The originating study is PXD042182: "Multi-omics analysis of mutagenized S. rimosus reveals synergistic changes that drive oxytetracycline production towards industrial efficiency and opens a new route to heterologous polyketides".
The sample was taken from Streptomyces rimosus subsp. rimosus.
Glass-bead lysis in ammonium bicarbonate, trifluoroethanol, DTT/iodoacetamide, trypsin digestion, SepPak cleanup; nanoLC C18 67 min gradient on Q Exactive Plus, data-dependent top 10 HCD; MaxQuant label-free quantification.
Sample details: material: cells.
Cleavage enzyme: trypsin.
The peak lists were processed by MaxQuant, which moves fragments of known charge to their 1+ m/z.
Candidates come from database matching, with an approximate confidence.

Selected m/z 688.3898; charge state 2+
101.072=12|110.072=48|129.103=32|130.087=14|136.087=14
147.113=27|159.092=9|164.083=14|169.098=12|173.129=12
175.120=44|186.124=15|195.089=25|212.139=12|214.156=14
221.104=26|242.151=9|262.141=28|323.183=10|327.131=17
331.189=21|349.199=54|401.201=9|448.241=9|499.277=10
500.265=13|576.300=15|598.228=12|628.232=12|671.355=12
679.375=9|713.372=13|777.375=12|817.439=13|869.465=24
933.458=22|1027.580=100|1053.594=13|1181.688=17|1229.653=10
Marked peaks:
- y1 +K, 147.113
- y2 +D, 262.141
- y4 +SV, 448.241
- y6 +GA, 576.300
- y9 +GAL, 817.439
- y11 +PI, 1027.580
- b1 +(+26.02)-H, 164.083
- b2 +G, 221.104
- b3 +K, 349.199
- b13, 1229.653
- y1-H2O, 129.103
- y1-NH3, 130.087
- b3-H2O, 331.189
- a1, 136.087
- int. GK, 186.124
- int. IGA, 242.151
- immonium H, 110.072
Ranked matches:
1. (+26.02)-HGKPIGALGASVDK | 85%
2. another sequence or form | 15%
Calculated mass: 1374.7619 Da
Bonds covered: 8 of 13
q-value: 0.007
From protein: Catalase (katE, A0ABY3ZCM1)
Position in protein: 627-640